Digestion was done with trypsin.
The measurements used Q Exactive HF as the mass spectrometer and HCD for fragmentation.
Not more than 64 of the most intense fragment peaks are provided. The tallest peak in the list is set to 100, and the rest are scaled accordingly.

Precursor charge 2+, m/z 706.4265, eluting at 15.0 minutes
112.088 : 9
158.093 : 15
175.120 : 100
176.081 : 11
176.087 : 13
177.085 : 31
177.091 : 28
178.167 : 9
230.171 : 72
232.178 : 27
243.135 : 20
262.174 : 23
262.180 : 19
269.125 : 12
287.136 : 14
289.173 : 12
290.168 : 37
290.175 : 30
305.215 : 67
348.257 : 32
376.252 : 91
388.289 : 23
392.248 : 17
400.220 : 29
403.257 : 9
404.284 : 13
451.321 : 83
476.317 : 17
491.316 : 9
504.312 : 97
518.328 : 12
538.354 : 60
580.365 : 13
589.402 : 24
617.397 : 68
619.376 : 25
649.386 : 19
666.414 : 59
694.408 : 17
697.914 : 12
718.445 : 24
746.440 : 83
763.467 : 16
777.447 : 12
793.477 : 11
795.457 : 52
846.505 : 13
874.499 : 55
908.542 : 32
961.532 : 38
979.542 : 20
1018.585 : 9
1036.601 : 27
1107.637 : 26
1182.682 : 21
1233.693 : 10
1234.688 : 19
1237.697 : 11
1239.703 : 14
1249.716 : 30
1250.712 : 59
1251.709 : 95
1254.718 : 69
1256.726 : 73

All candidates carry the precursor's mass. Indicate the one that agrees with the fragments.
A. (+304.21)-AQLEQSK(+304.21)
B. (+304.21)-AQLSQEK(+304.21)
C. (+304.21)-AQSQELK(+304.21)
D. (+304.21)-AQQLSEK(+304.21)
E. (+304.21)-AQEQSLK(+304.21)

A: (+304.21)-AQLEQSK(+304.21). Counting the matched b and y ions gives 12 for A, 9 for B, 6 for C, 7 for D and 6 for E.

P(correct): 0.99
Peak labels: 243.135 = int LE; 305.215 = whole tag; 348.257 = a1; 376.252 = b1; 451.321 = y1; 476.317 = a2; 504.312 = b2; 538.354 = y2; 589.402 = a3; 617.397 = b3; 649.386 = y3-NH3; 666.414 = y3; 697.914 = parent-NH3^2; 718.445 = a4; 746.440 = b4; 777.447 = y4-H2O; 795.457 = y4; 846.505 = a5; 874.499 = b5; 908.542 = y5; 961.532 = b6; 1018.585 = y6-H2O; 1036.601 = y6